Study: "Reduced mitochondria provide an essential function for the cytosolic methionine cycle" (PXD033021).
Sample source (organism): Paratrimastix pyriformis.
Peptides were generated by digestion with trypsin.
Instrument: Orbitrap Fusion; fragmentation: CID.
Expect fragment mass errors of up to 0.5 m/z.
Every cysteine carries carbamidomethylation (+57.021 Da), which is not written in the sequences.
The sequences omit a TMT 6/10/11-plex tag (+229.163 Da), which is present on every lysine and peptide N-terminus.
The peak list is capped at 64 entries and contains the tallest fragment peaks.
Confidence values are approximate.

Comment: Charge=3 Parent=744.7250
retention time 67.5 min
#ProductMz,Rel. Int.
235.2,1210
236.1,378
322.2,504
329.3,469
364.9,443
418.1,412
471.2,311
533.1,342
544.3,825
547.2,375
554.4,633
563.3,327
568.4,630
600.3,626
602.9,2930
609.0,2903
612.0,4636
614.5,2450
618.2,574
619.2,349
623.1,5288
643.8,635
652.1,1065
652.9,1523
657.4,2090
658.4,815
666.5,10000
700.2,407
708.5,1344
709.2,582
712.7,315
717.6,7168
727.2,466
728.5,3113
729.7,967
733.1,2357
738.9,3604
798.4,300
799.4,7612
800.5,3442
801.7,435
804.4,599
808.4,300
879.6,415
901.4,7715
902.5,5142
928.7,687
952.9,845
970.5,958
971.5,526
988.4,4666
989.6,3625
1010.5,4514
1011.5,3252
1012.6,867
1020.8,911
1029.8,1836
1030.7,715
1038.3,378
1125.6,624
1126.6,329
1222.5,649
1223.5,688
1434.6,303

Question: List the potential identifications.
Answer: VSQLAAPNPHSPGEAAVSDR (0.99)

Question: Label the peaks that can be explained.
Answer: y5 547.2, y6 +A 618.2, y8 +GE 804.4, y9 +P 901.4, y10 +S 988.4, y11 +H 1125.6, y11^2 563.3, y12 +P 1222.5, y12^2 612.0, y14^2 +PN 717.6, y19^2 952.9, b1 +V 329.3, b3 +SQ 544.3, b4 +L 657.4, b5 +A 728.5, b6 +A 799.4, b8 +PN 1010.5, b10^2 +PH 623.1, b11^2 +S 666.5, b14^2 +PGE 808.4, b17^2 +AAV 928.7, b19^2 +SD 1029.8, y10-H2O 970.5, y12-H2O^2 602.9, y14-H2O^2 708.5, b19-H2O^2 or b19-NH3^2 1020.8, precursor-H2O^3 738.9, b4 13C 658.4, b5 13C 729.7, b6 13C 800.5, y9 13C 902.5, y10-H2O 13C 971.5, y10 13C 989.6, b8 13C 1011.5, y11 13C 1126.6

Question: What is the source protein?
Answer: F-box domain-containing protein (PAPYR_4263, A0ABQ8UM63), residues 526 to 545.